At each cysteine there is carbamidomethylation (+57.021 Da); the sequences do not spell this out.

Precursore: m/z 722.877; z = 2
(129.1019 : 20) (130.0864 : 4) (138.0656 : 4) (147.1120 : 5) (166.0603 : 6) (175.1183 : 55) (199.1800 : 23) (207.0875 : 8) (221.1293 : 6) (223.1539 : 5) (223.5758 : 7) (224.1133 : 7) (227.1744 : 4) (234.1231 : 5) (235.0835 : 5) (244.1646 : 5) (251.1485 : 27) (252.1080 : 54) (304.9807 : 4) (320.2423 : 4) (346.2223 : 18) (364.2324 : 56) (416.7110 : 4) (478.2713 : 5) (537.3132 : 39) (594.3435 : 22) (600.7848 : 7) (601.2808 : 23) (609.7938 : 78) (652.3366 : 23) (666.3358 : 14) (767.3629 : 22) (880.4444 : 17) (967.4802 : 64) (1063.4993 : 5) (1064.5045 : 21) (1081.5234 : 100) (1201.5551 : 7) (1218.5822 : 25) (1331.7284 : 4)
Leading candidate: ILHNSLDDSFKR
Chance of being right: 0.99
Modifications: none
Elemental formula: C63H101N19O20
Bonds covered: 9 of 11
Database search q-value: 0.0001
Protein match: S1 RNA-binding domain-containing protein 1 (Srbd1, Q497V5)
Location: 479-490
Precursor neutral mass: 1443.739 Da
Order not fixed by the main ion series: S9-K11
Fragment ions: 175.12 y1 | 199.18 a2 | 223.15 LH-CO internal | 224.11 HN-CO internal | 227.17 b2 | 251.15 LH internal | 252.11 HN internal | 346.22 b3-H2O | 364.23 b3 | 478.27 b4 | 537.31 y4 | 600.78 y10-H2O++ | 601.28 y10-NH3++ | 609.79 y10++ | 652.34 y5 | 666.34 y11++ | 767.36 y6 | 880.44 y7 | 967.48 y8 | 1064.50 y9-NH3 | 1081.52 y9 | 1201.56 y10-NH3 | 1218.58 y10

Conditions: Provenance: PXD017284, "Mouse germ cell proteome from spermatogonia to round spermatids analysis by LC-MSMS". Taxonomy: Mus musculus. Proteomic profiling of mouse male germ cells isolated at nine sub-stages of spermatogenesis, from spermatogonia through meiosis to round spermatids. Each sample's peptides were split into five high-pH fractions and each fraction was analysed three times. Sample details: material: male germ cells; fraction: fraction 3. enzyme=trypsin. Acquired on Q Exactive HF with HCD.